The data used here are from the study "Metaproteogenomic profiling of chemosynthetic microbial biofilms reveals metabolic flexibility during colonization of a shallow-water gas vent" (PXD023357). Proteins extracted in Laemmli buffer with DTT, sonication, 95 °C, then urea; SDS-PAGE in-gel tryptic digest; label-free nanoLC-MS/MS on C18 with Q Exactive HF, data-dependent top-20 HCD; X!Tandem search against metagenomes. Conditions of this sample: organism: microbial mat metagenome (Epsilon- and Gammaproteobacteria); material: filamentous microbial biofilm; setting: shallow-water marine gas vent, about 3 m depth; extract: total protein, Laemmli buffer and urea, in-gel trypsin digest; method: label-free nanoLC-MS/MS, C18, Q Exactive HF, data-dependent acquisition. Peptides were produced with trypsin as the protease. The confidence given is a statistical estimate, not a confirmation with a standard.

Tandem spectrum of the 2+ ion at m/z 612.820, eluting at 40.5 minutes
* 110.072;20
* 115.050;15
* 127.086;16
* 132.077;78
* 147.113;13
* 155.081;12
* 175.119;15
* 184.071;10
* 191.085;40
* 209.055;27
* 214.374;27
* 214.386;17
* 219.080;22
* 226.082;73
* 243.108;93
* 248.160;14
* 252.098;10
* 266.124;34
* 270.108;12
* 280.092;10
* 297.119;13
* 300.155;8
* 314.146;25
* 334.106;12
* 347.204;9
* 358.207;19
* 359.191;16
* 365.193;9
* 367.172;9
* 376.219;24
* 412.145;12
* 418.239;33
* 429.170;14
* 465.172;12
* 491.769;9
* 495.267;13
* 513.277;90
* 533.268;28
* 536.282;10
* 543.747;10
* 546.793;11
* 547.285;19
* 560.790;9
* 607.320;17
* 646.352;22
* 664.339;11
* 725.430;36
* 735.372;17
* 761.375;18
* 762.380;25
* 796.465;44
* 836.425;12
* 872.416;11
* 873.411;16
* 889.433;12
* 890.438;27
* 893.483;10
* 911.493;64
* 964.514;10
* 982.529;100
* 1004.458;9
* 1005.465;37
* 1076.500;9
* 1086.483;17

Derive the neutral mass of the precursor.
Mass (neutral) 1223.625 Da, computed as (m/z − 1.00728) × 2.

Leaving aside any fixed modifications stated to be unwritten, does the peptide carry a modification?
No modification to report.

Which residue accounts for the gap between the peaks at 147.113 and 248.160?
The step is 101.047; threonine (T) has residue mass 101.048 and matches it.

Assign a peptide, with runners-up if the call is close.
NQADALVHQTK, probability 99%

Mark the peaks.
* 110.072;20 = imm H
* 115.050;15 = unassigned
* 127.086;16 = unassigned
* 132.077;78 = unassigned
* 147.113;13 = y1
* 155.081;12 = unassigned
* 175.119;15 = unassigned
* 184.071;10 = unassigned
* 191.085;40 = unassigned
* 209.055;27 = unassigned
* 214.374;27 = unassigned
* 214.386;17 = unassigned
* 219.080;22 = unassigned
* 226.082;73 = b2-NH3
* 243.108;93 = b2
* 248.160;14 = y2
* 252.098;10 = unassigned
* 266.124;34 = internal-HQ
* 270.108;12 = unassigned
* 280.092;10 = unassigned
* 297.119;13 = b3-NH3
* 300.155;8 = internal-DAL
* 314.146;25 = b3
* 334.106;12 = unassigned
* 347.204;9 = unassigned
* 358.207;19 = y3-H2O
* 359.191;16 = y3-NH3
* 365.193;9 = internal-VHQ
* 367.172;9 = internal-HQT
* 376.219;24 = y3
* 412.145;12 = b4-NH3
* 418.239;33 = unassigned
* 429.170;14 = b4
* 465.172;12 = unassigned
* 491.769;9 = y9++
* 495.267;13 = y4-H2O
* 513.277;90 = y4
* 533.268;28 = unassigned
* 536.282;10 = unassigned
* 543.747;10 = unassigned
* 546.793;11 = y10-H2O++
* 547.285;19 = y10-NH3++
* 560.790;9 = unassigned
* 607.320;17 = unassigned
* 646.352;22 = unassigned
* 664.339;11 = unassigned
* 725.430;36 = y6
* 735.372;17 = unassigned
* 761.375;18 = unassigned
* 762.380;25 = unassigned
* 796.465;44 = y7
* 836.425;12 = unassigned
* 872.416;11 = unassigned
* 873.411;16 = unassigned
* 889.433;12 = unassigned
* 890.438;27 = unassigned
* 893.483;10 = y8-H2O
* 911.493;64 = y8
* 964.514;10 = y9-H2O
* 982.529;100 = y9
* 1004.458;9 = unassigned
* 1005.465;37 = unassigned
* 1076.500;9 = unassigned
* 1086.483;17 = unassigned

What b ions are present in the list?
b2, b3 and b4.

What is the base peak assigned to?
The ion y9 accounts for m/z 982.529: the last 9 residues (ADALVHQTK), charge 1+.

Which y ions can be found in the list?
y1, y2, y3, y4, y6, y7, y8 and y9.

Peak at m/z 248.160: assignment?
m/z 248.160 corresponds to y2, i.e. the last 2 residues (TK), charge 1+.